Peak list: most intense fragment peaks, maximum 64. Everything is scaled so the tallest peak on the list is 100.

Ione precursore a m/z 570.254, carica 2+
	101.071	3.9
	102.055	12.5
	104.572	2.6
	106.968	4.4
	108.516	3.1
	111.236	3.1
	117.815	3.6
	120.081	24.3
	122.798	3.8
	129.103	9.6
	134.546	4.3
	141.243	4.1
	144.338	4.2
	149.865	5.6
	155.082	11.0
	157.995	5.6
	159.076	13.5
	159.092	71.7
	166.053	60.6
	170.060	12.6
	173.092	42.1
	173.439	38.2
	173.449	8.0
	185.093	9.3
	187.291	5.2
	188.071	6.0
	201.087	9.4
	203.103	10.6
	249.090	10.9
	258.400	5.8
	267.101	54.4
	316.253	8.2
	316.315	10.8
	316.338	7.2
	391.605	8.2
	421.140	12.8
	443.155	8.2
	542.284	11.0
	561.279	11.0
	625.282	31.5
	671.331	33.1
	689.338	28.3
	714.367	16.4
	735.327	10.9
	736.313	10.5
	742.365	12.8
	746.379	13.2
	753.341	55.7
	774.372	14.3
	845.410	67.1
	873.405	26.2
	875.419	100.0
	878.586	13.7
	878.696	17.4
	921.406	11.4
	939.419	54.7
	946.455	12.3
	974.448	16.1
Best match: AEWQRAMTM[+15.9949] (prob. 99%)
Modifications: oxidation on M9 | Theoretical neutral mass: 1138.4900 Da | Share of listed intensity explained: 72% | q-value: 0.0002 | Protein match: YEATS domain-containing protein 2 (YEATS2, Q9ULM3)
Labelled peaks: y1 (166.053) | y2 (267.101) | y5 (625.282) | y6 (753.341) | y7 (939.419) | b2 (201.087) | b5 (671.331) | b6 (742.365) | b7 (873.405) | b8 (974.448) | y2-64 (203.103) | y2-18 (249.090) | y5-64 (561.279) | y6-64 (689.338) | y6-18 (735.327) | y6-17 (736.313) | y7-64 (875.419) | y7-18 (921.406) | a2 (173.092) | a6 (714.367) | a7 (845.410) | a8 (946.455) | WQRA internal (542.284) | imm Q (101.071) | imm E (102.055) | imm W (159.092)

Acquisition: The sample comes from Homo sapiens. Digestion protocol: none (no protease). The instrument was Orbitrap Fusion.